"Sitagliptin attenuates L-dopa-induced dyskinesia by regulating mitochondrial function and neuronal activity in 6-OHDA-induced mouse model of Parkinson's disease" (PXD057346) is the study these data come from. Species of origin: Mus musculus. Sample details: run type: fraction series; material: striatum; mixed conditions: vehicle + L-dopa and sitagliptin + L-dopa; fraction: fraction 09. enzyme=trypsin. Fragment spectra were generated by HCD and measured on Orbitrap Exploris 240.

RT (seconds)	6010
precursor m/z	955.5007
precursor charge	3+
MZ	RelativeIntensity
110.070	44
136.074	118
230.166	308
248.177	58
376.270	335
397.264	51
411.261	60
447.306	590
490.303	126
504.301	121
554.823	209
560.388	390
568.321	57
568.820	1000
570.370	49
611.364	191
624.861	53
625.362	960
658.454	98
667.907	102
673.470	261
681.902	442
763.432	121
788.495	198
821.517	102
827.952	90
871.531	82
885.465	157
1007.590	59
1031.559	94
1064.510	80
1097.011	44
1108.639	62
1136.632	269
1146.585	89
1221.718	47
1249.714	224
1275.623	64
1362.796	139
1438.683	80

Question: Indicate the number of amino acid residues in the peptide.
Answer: Residues: 17.

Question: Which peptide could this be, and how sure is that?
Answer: [TMT6plex]-AK[TMT6plex]YWELIYEDC[Carbamidomethyl]M[Oxidation]DLIAK[TMT6plex]
How sure: 99%

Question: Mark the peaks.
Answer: 136.074 -> imm Y, 230.166 -> whole tag, 376.270 -> y1, 411.261 -> b3++, 447.306 -> y2, 504.301 -> b4++, 560.388 -> y3, 568.820 -> b5++, 625.362 -> b6++, 658.454 -> b2, 673.470 -> y4, 681.902 -> b7++, 763.432 -> b8++, 788.495 -> y5, 821.517 -> b3, 827.952 -> b9++, 871.531 -> y6-CH4SO, 885.465 -> b10++, 1007.590 -> b4, 1031.559 -> y7-CH4SO, 1108.639 -> a5, 1136.632 -> b5, 1146.585 -> y8-CH4SO, 1221.718 -> a6, 1249.714 -> b6, 1275.623 -> y9-CH4SO, 1362.796 -> b7, 1438.683 -> y10-CH4SO

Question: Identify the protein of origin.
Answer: Citrate synthase, mitochondrial (Cs, Q9CZU6), residues 192 to 208.